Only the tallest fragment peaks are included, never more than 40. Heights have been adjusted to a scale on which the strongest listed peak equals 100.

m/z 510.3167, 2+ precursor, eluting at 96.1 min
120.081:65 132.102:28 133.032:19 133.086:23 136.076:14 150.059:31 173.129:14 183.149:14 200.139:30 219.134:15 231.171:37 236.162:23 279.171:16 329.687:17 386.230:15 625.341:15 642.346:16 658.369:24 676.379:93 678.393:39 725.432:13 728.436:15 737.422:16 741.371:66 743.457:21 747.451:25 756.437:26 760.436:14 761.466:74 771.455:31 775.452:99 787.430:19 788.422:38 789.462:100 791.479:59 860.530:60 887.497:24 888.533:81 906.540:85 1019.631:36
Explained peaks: {"132.102": "y1 +L", "231.171": "y2 +V", "906.540": "y8", "676.379": "b6", "789.462": "b7 +L", "888.533": "b8 +V", "791.479": "y7-H2O", "658.369": "b6-H2O", "329.687": "b6-H2O++", "771.455": "b7-H2O", "386.230": "b7-H2O++", "183.149": "a2", "761.466": "a7", "1019.631": "prec"}
Leading candidate: LPQLHSLVL (0.99)
Modifications: none; Calculated monoisotopic mass: 1018.6175 Da; Bonds covered: 4 of 8; Source protein: Leucine-rich repeat-containing protein 47 (LRRC47, Q8N1G4); Organism: Homo sapiens; Measured neutral mass: 1018.619 Da; Residues whose order the peaks leave open: P2-S6

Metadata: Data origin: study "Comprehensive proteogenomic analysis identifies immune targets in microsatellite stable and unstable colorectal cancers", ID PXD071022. This one is from Homo sapiens. The sample: material: primary tumor tissue (colon); clinical group: colorectal adenocarcinoma; extract: HLA class I peptides (W6/32 immunoprecipitation). No digest: the peptides were measured without adding a protease. Instrument for these spectra: Orbitrap Ascend.